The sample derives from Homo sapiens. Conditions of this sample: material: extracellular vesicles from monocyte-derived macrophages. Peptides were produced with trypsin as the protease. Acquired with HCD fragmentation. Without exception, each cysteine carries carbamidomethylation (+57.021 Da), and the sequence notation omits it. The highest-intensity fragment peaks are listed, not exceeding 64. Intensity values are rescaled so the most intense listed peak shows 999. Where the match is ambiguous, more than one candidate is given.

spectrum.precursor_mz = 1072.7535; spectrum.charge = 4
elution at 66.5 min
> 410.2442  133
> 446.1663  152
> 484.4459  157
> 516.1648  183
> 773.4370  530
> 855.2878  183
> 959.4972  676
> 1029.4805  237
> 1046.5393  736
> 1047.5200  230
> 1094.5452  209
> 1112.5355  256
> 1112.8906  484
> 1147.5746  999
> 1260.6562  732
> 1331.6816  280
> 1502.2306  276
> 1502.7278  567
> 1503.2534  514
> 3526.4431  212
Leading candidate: SQGYDWSEPFSPGEDEFKCPIKEEIALTSGEWEVLAR selected as M+1 (tentative)
Measured neutral mass: 4286.985 Da (M+1 peak)
Peak identities: 1147.5746 -> y10, 1046.5393 -> y9, 1260.6562 -> y11, 959.4972 -> y8, 1502.7278 -> y26 2+ isotope, 773.4370 -> y6, 1331.6816 -> y12, 1502.2306 -> y26 2+, 1029.4805 -> y9-NH3